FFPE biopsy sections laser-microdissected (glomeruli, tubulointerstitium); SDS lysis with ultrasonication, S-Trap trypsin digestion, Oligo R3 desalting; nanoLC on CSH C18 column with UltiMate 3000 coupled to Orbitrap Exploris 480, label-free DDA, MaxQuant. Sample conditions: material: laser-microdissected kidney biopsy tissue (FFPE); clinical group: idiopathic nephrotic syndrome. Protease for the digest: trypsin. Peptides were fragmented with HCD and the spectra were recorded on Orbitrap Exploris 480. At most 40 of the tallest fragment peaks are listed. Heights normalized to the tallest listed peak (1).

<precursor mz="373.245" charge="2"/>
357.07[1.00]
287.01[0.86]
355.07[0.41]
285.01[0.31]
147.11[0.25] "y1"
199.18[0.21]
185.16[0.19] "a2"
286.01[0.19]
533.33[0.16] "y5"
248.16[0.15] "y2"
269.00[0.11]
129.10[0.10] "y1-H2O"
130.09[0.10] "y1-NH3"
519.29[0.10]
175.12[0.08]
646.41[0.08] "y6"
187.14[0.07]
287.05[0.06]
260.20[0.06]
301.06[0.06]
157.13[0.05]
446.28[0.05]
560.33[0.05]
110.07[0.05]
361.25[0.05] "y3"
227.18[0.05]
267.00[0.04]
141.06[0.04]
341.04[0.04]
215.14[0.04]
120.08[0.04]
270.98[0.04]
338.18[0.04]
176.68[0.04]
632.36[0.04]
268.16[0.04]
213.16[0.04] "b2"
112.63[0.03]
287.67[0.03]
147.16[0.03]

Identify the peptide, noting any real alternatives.
VLATITK
Probability: 0.98